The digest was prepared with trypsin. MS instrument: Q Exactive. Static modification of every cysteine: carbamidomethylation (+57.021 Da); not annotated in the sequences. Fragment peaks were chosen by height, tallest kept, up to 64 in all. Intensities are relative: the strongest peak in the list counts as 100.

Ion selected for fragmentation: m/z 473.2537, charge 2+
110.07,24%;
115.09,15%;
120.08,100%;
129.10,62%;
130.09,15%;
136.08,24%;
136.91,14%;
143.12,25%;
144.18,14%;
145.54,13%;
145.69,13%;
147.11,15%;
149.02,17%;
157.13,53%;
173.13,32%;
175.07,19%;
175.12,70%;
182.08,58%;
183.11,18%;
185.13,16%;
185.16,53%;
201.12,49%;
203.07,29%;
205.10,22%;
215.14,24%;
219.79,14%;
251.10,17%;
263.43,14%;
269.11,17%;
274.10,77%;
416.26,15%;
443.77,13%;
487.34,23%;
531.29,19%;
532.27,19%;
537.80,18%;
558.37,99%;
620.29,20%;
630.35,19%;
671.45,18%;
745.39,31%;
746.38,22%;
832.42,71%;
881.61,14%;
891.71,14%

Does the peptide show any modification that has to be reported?
No.

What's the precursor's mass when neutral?
With 1.00728 as the proton mass, (m/z − 1.00728) × 2 = 944.493 Da.

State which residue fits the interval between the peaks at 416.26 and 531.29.
Delta = 115.03; match: aspartate (D) (residue mass 115.03).

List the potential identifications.
ISDVDIQR (secure)

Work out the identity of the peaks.
y7 = 832.42 | y1 = 175.12 | b2 = 201.12 | a2 = 173.13 | y6 = 745.39 | y5 = 630.35 | y4 = 531.29 | b2-H2O = 183.11 | y3 = 416.26

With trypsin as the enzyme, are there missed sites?
Count: 0.

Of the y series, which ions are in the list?
y1, y3, y4, y5, y6 and y7.

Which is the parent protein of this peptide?
Probable calcium-binding protein CML13 (CML13, Q7F0J0), residues 117 to 124 (other genes whose proteins hold it: 5).

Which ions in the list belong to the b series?
b2.